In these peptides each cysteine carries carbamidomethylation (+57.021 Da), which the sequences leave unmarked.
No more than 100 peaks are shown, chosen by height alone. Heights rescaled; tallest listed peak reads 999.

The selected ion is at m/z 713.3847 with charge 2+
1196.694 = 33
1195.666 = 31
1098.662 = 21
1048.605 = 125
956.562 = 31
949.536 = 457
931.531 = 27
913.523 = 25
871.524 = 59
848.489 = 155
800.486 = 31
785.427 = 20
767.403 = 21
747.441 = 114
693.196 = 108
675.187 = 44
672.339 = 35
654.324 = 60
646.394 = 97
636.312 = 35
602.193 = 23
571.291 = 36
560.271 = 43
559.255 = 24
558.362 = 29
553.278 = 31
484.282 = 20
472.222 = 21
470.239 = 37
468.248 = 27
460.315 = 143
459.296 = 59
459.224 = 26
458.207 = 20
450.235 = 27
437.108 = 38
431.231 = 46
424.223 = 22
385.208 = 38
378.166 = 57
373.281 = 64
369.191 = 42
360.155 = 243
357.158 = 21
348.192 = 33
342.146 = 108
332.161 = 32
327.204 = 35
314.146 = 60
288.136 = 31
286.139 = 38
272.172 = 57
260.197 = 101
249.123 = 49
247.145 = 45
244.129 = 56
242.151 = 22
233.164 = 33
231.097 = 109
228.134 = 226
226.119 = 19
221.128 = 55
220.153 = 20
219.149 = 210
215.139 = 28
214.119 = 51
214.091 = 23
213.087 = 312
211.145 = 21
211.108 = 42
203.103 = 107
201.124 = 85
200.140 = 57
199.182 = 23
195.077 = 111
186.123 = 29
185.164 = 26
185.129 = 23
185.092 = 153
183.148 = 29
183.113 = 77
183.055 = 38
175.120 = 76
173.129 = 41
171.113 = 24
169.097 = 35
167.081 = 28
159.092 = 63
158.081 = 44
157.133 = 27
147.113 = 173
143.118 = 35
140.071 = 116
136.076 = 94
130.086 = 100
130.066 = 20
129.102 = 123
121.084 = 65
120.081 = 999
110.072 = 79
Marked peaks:
120.081 F immonium
121.084 F immonium+i
129.102 y1-18
130.086 y1-17
147.113 y1
159.092 W immonium
173.129 internal VT-28
183.113 internal VT-18
201.124 internal VT
203.103 a2
213.087 b2-18
214.091 b2-18+i
219.149 internal FV-28
220.153 internal FV-28+i
221.128 internal TF-28
231.097 b2
247.145 internal FV
249.123 internal TF
260.197 y2
288.136 internal TW
348.192 internal TFV
360.155 b3-18
373.281 y3
378.166 b3
459.224 b4-18
460.315 y4
560.271 b5-18
646.394 y5
747.441 y6
848.489 y7
931.531 y8-18
949.536 y8
1048.605 y9
1195.666 y10
Leading candidate: ETFVTTTWSLLK (99%)
Modified residues: none
Formula: C67H104N14O20
Monoisotopic mass: 1424.7551 Da
Precursor error: -0.2 ppm
Share of listed intensity explained: 60%
Backbone bonds with an ion: 10 of 11
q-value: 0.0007
Residues the ladder does not order: E1-T2

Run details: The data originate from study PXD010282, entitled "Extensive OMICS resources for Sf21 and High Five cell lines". The study covers Spodoptera frugiperda and Trichoplusia ni. Conditions of this sample: strain: Sf21; material: cells; extract: tryptic peptides, high pH reversed-phase prefractionated; method: MaxQuant Andromeda peak list, HCD FTMS. Proteolysis was carried out with trypsin. Multiply charged fragments may be listed at their singly charged m/z, since the data were charge-deconvoluted.